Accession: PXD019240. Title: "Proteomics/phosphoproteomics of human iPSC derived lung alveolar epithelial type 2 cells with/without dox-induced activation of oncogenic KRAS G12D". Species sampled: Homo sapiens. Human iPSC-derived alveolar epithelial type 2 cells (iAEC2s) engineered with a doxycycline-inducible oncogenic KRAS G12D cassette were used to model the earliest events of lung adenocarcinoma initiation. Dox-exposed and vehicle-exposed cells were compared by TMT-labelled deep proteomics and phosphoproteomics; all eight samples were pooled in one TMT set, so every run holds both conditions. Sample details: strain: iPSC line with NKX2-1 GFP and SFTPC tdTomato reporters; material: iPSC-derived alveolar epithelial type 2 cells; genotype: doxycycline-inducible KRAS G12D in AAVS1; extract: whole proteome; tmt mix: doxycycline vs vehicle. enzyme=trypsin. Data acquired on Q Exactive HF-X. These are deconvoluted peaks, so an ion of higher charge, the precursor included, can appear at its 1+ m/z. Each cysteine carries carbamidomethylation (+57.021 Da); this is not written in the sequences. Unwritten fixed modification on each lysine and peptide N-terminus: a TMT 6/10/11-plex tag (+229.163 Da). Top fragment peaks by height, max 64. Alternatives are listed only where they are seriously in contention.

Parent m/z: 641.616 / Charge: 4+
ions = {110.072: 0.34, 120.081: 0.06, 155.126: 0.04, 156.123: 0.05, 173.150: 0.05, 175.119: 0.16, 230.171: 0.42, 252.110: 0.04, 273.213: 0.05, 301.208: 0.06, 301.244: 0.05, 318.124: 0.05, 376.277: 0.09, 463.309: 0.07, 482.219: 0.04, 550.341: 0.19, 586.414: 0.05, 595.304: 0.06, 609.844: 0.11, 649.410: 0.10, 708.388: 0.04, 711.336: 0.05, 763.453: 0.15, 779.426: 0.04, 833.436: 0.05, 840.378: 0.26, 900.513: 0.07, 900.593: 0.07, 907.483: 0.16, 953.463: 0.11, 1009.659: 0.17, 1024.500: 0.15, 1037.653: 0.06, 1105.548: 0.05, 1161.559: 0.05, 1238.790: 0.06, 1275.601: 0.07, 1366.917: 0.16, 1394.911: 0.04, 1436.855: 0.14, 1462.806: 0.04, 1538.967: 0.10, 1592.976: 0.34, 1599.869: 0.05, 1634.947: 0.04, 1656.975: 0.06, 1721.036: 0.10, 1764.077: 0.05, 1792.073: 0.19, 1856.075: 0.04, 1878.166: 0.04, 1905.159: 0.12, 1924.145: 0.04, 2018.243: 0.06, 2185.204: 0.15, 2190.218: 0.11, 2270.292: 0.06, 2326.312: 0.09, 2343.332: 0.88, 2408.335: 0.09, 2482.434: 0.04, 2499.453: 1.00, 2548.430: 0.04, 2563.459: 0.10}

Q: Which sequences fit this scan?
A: AIKEHKM[Oxidation]DQAIIFCR
Est. probability: 99%

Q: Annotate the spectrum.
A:
immonium H 110.072
immonium F 120.081
y(1) 175.119
tag ion 230.171
a(1) 273.213
b(1) 301.208
y(2)-NH3 318.124
y(3) 482.219
y(4) 595.304
y(5) 708.388
y(6) 779.426
b(4) 900.593
y(7) 907.483
a(5) 1009.659
b(5) 1037.653
y(9)-CH4SO 1105.548
a(6) 1366.917
b(6) 1394.911
y(10)-CH4SO 1462.806
b(8)-CH4SO 1592.976
y(11)-CH4SO 1599.869
b(8) 1656.975
b(9)-CH4SO 1721.036
b(10)-CH4SO 1792.073
b(10) 1856.075
b(11)-CH4SO 1905.159
b(12)-CH4SO 2018.243
parent 2563.459

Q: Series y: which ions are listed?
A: y1, y3, y4, y5, y6 and y7.